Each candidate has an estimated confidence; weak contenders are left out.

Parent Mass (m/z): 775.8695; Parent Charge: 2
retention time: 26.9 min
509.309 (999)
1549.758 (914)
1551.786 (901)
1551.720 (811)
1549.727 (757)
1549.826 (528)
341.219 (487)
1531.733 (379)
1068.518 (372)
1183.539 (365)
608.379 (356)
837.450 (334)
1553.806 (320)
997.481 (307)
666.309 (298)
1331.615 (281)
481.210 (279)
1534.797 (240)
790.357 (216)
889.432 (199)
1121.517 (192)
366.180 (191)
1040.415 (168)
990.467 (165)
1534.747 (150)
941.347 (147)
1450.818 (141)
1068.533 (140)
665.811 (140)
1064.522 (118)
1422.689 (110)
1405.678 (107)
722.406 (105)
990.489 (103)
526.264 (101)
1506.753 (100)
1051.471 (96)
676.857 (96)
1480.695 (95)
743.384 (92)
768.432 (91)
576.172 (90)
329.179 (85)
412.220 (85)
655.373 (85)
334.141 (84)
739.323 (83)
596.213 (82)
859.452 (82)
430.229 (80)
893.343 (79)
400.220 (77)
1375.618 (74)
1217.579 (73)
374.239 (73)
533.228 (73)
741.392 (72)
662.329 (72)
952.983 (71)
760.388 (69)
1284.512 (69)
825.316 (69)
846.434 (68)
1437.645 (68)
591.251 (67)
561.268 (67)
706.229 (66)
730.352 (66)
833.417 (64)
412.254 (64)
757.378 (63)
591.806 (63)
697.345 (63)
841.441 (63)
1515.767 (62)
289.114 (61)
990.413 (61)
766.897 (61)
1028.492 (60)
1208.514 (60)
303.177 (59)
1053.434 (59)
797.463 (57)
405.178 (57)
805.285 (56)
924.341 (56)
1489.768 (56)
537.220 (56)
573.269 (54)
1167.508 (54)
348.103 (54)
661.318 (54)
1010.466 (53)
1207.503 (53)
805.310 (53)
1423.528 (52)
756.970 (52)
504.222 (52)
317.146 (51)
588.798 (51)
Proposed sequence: GTSALMTVELDEER
Certainty: probable
Calculated mass: 1549.7294 Da
Share of listed intensity explained: 9%
Bonds covered: 6 of 13
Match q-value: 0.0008
From protein: Supervillin (Svil, Q8K4L3)
Protein positions: 1783-1796
Protein's organism: Mus musculus
Order not shown by the fragments: G1-A4, L10-R14
What each peak is:
m/z 661.318: y5
m/z 790.357: y6
m/z 889.432: y7
m/z 990.467: y8
m/z 1121.517: y9
m/z 317.146: b4
m/z 430.229: b5
m/z 561.268: b6
m/z 662.329: b7
m/z 1217.579: y10-NH3
m/z 1375.618: y12-NH3
m/z 412.220: b5-H2O
m/z 743.384: b8-H2O

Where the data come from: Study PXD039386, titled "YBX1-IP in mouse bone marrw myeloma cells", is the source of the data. The sample was obtained from Mus musculus. Conditions of this sample: material: bone marrow myeloma cells; treatment: immunoprecipitation with anti-YBX1 antibody; extract: YBX1 immunoprecipitate, in-gel trypsin digest. The protein sample was treated with trypsin for digestion. The measurements used Q Exactive HF as the mass spectrometer and CID for fragmentation.